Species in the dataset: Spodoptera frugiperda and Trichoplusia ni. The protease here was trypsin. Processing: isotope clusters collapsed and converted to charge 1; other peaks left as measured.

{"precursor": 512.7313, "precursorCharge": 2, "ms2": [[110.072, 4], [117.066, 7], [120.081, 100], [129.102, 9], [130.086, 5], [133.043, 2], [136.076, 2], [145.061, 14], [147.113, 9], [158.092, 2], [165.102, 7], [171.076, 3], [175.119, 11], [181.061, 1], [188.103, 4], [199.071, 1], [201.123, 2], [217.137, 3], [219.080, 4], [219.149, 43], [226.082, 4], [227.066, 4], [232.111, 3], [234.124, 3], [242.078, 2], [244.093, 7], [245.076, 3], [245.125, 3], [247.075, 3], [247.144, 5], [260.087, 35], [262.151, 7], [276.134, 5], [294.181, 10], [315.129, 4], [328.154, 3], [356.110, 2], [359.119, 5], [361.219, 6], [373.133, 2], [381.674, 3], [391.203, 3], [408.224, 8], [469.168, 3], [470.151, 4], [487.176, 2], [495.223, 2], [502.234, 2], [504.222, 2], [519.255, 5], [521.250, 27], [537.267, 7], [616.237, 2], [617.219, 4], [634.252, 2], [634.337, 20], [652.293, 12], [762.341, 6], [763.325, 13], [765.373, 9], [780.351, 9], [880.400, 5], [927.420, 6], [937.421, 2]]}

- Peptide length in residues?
  9 residues long.

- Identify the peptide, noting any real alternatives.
  SGDMLC(+57.02)VSR (confidence 99%)

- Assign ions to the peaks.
  a2 = 117.066 | C(cam) immonium = 133.043 | b2 = 145.061 | y1-NH3 = 158.092 | y1 = 175.119 | b3-H2O = 242.078 | y2-NH3 = 245.125 | b3 = 260.087 | y2 = 262.151 | y3 = 361.219 | y4 = 521.250 | y5 = 634.337 | y6 = 765.373 | y7 = 880.400 | y8 = 937.421

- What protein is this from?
  SFRICE_013970 (SFRICE_013970, A0A2H1V4K5, Spodoptera frugiperda), residues 1214 to 1222 (other genes whose proteins hold it: 1).

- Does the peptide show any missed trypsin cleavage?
  The peptide contains none.

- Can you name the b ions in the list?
  b2 and b3.

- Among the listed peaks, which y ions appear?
  y1, y2, y3, y4, y5, y6, y7 and y8.